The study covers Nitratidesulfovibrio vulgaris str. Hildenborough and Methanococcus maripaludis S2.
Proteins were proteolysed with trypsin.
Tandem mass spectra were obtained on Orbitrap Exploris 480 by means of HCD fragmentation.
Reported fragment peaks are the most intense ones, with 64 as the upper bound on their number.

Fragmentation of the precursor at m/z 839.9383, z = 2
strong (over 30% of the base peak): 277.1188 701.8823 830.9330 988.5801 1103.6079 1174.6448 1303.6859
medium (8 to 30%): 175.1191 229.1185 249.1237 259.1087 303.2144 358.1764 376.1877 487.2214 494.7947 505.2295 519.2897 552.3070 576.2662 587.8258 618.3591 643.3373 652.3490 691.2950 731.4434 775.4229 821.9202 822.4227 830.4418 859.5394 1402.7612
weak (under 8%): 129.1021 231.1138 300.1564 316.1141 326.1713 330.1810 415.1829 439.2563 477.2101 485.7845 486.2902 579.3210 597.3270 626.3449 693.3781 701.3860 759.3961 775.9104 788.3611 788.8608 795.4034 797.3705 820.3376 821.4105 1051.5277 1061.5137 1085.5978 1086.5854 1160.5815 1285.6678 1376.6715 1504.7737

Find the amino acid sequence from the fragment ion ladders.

Converting the precursor at m/z 839.9383 (2+) to neutral mass gives 1677.862 Da.

Take water plus a proton (19.018) as the start and read the y series from the C-terminus:
y1 175.1191: +156.1013 = R
y2 303.2144: +128.0953 = K
y4 519.2897: +216.0753 = a gap (could be C + L/I, or D + T, or E + S, in either order)
y5 618.3591: +99.0694 = V
y6 731.4434: +113.0843 = L/I
y7 859.5394: +128.0960 = K
y8 988.5801: +129.0407 = E
y9 1103.6079: +115.0278 = a mass that would fit D
y10 1174.6448: +71.0369 = A
y11 1303.6859: +129.0411 = E
y12 1402.7612: +99.0753 = V
Intact peptide (MH+) less the final y ion: 276.11 = a gap (could be E + F, in either order)

b series from the N-terminal end, starting value H+ (1.007):
b2 277.1188: +276.1115 = a gap (could be E + F, in either order)
b3 376.1877: +99.0689 = V
b4 505.2295: +129.0418 = E
b5 576.2662: +71.0367 = A
b6 691.2950: +115.0288 = a mass that would fit D
b7 820.3376: +129.0426 = E
b9 1061.5137: +241.1761 = a gap (could be K + L/I, in either order)
b10 1160.5815: +99.0678 = V
b12 1376.6715: +216.0900 = a gap (could be C + L/I, or D + T, or E + S, in either order)
Step from the final b ion to the whole peptide (MH+ - H2O): 284.19 = a gap (could be K + R, in either order)

These steps get as far as <gap 276.1115>VEA<gap 115.0288>EKLV<gap 216.0900>KR, leaving the gaps open. Mass does not tell L from I, so L stands for either.

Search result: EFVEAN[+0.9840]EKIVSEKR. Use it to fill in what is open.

276.1115 Da is EF, whose residues add up to 276.111.
115.0288 Da is N[+0.9840], whose residues add up to 115.027.
216.0900 Da is SE, whose residues add up to 216.075.
Its calculated mass is 1677.857 Da, and the precursor gives 1677.862.

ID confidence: secure
Assigned peaks: 175.1191 y1, 303.2144 y2, 519.2897 y4, 618.3591 y5, 731.4434 y6, 859.5394 y7, 988.5801 y8, 494.7947 y8^2, 1103.6079 y9, 552.3070 y9^2, 1174.6448 y10, 587.8258 y10^2, 1303.6859 y11, 652.3490 y11^2, 1402.7612 y12, 701.8823 y12^2, 775.4229 y13^2, 277.1188 b2, 376.1877 b3, 505.2295 b4, 576.2662 b5, 691.2950 b6, 820.3376 b7, 1061.5137 b9, 1160.5815 b10, 1376.6715 b12, 485.7845 y8-H2O^2, 1085.5978 y9-H2O, 1086.5854 y9-NH3, 1285.6678 y11-H2O, 643.3373 y11-H2O^2, 259.1087 b2-H2O, 358.1764 b3-H2O, 487.2214 b4-H2O, 249.1237 a2, 830.9330 precursor-H2O^2, 229.1185 int VE, 300.1564 int VEA, 316.1141 int EAN[+0.9840], 415.1829 int VEAN[+0.9840], 486.2902 y8-H2O^2 13C